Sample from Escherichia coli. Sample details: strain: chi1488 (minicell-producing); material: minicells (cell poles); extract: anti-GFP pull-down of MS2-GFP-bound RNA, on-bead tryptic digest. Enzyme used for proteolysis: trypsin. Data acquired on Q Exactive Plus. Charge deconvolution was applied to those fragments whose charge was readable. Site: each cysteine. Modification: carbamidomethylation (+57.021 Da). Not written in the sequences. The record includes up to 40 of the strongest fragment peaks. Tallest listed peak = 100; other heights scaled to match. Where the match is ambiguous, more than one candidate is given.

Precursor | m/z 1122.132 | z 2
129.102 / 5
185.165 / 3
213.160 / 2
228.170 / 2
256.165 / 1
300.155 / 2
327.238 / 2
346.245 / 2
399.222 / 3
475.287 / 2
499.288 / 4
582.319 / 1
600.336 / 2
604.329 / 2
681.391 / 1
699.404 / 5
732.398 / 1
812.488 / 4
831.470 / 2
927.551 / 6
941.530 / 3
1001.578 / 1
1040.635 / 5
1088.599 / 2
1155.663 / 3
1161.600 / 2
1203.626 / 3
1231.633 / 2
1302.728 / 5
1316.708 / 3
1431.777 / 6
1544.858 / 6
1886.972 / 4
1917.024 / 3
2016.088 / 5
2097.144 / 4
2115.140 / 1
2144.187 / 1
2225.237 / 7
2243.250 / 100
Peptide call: VKVGDTVIEFDLPLLEEKAK, probability 99%
Formula: C103H171N23O32
Matched intensity: 86%
Backbone bonds with an ion: 15 of 19
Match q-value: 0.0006
Matched peaks: 129.10 (y1-H2O), 228.17 (b2), 327.24 (b3), 346.25 (y3), 475.29 (y4), 499.29 (b5), 582.32 (b6-H2O), 600.34 (b6), 604.33 (y5), 681.39 (b7-H2O), 699.40 (b7), 812.49 (b8), 927.55 (y8), 941.53 (b9), 1040.64 (y9), 1088.60 (b10), 1155.66 (y10), 1203.63 (b11), 1302.73 (y11), 1316.71 (b12), 1431.78 (y12), 1544.86 (y13), 1917.02 (y17), 2016.09 (y18), 2097.14 (b19), 2144.19 (y19), 2243.25 (parent)